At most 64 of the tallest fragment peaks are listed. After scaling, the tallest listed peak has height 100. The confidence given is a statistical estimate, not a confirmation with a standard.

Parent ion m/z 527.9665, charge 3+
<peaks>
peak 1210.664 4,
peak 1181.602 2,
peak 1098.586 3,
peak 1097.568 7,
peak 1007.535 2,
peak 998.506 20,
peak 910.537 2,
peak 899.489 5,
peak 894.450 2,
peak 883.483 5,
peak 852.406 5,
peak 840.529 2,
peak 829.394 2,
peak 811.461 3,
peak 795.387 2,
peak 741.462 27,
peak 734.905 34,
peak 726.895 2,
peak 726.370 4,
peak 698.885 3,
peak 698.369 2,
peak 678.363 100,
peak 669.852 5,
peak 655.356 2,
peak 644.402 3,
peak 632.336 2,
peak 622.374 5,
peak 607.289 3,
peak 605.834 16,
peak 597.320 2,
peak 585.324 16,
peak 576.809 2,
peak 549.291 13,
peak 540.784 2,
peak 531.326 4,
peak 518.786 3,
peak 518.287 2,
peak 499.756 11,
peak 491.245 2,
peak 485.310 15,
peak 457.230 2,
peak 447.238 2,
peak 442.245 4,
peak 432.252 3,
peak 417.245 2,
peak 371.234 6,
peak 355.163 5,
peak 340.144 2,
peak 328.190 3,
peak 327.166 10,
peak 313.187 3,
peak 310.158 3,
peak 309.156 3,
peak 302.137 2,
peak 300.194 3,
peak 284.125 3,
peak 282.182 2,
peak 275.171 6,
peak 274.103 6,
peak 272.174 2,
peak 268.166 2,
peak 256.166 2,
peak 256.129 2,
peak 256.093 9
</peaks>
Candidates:
1. ILWNRPNSALLER	0.90
Chemical formula: C71H116N22O19 | Theoretical neutral mass: 1580.8787 Da | Mass error: -0.7 ppm | Explained intensity: 39% | Bonds covered: 5 of 12 | Source protein: Tryptophan halogenase (O52771) | Location: 252-264 | Measured neutral mass: 1580.878 Da
What each peak is:
- y3, 417.245
- internal WNR, 457.230
- y10-NH3 2+, 576.809
- y10 2+, 585.324
- y11-NH3 2+, 669.852
- y11 2+, 678.363
- y12 2+, 734.905
- y8, 899.489
Apparently also in the isolation window: VNVPLVLSGR, charge 2, m/z 527.32; its peaks: b3 313.187, y5 531.326, y7 741.462, y8 840.529

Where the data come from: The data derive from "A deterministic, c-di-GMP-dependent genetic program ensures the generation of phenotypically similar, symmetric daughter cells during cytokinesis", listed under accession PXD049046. The biological material was derived from Myxococcus xanthus. Cells with biotin 100 µM and cephalexin 35 µg/ml for 4 h; RIPA lysis, streptavidin bead enrichment, on-bead trypsin digest, C18 desalting; nanoLC C18 40 min gradient, Orbitrap Exploris 480, data-dependent acquisition. Experimental condition: material: cells; treatment: biotin 100 µM and cephalexin 35 µg/ml; time: 4 h; medium: 1% CTT liquid medium; extract: streptavidin enrichment of biotinylated proteins, on-bead tryptic digest. Digested with trypsin. The mass spectrometer used was Orbitrap Exploris 480, with HCD as the fragmentation method.